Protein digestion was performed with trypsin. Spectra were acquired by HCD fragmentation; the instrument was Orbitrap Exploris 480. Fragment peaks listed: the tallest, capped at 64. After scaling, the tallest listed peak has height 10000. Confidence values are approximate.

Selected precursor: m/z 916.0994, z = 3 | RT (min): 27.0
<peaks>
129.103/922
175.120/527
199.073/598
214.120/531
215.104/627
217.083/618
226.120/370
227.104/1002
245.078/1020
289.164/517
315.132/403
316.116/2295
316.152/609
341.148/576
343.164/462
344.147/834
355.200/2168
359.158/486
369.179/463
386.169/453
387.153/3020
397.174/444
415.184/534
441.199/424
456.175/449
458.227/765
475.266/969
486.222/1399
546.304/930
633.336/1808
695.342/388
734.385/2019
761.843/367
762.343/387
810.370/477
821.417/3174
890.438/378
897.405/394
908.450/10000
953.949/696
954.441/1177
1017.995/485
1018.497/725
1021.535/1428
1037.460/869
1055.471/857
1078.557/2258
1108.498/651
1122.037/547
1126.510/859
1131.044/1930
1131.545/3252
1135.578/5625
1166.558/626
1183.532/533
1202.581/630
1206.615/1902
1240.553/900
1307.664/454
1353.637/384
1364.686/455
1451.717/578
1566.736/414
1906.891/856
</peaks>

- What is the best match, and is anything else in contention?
  VN[+0.9840]EAAPEKPQDDSGTAGGISSTSASVNR
Assignment confidence: good

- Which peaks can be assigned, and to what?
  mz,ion
175.12,y1
214.12,internal VN
215.10,b2
217.08,internal N[+0.9840]E-CO
226.12,internal PQ
227.10,internal PE
245.08,internal N[+0.9840]E
289.16,y2
316.12,internal N[+0.9840]EA
316.15,a3
341.15,internal PQD
344.15,b3
355.20,internal PEK
369.18,internal EAAP
387.15,internal N[+0.9840]EAA
397.17,b4-H2O
415.18,b4
456.18,internal PQDD
458.23,a5
475.27,y4
486.22,b5
546.30,y5
633.34,y6
695.34,internal PEKPQD
734.39,y7
761.84,b15-H2O(2+)
762.34,b15-H2O(2+) isotope
821.42,y8
890.44,y9-H2O
908.45,y9
953.95,y20(2+)
954.44,b20-H2O(2+)
1018.00,y21(2+)
1018.50,y21(2+) isotope
1021.54,y10
1078.56,y11
1122.04,y23-H2O(2+)
1131.04,y23(2+)
1131.55,y23(2+) isotope
1135.58,y12
1166.56,y24(2+)
1206.62,y13
1307.66,y14
1364.69,y15
1451.72,y16
1566.74,y17
1906.89,y20

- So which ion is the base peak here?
  The peak at m/z 908.450 comes from y9, that is, the last 9 residues (SSTSASVNR), charge 1+.

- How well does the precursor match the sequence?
  The calculated m/z equals 916.0969; accordingly, the error equals +2.7 ppm.

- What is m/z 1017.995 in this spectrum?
  m/z 1017.995 is identified as y21(2+), representing the last 21 residues (KPQDDSGTAGGISSTSASVNR), charge 2+.

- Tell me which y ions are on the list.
  y1, y2, y4, y5, y6, y7, y8, y9, y10, y11, y12, y13, y14, y15, y16, y17, y20, y21, y23 and y24.